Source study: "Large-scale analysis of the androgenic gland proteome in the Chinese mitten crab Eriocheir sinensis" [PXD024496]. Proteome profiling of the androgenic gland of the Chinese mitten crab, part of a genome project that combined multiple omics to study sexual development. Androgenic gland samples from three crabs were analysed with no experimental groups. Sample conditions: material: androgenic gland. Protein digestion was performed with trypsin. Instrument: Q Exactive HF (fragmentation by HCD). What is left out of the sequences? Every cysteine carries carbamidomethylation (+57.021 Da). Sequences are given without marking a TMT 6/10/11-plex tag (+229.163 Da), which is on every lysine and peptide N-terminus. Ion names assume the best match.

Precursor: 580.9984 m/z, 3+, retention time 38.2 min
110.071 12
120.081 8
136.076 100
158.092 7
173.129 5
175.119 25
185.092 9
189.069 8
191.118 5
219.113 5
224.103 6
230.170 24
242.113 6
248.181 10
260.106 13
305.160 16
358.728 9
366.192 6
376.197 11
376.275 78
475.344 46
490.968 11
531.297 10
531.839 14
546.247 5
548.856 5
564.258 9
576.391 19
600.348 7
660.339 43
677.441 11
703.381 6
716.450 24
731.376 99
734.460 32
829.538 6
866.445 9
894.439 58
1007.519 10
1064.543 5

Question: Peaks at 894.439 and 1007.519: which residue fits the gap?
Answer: Difference 113.080, in line with leucine or isoleucine (L/I) (residue mass 113.084).

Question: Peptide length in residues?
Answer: It has 12 residues.

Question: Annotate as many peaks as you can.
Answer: {"376.275": "y1 +K", "475.344": "y2 +V", "576.391": "y3 +T", "677.441": "y4 +T", "734.460": "y5 +G", "531.297": "b3 +ETA", "660.339": "b4 +E", "731.376": "b5 +A", "894.439": "b6 +Y", "1007.519": "b7 +L", "1064.543": "b8 +G", "716.450": "y5-H2O", "358.728": "y5-H2O++", "829.538": "y6-H2O", "703.381": "a5", "866.445": "a6", "136.076": "imm Y", "230.170": "cleaved tag"}

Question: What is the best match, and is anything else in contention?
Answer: ETAEAYLGTTVK (confidence 99%)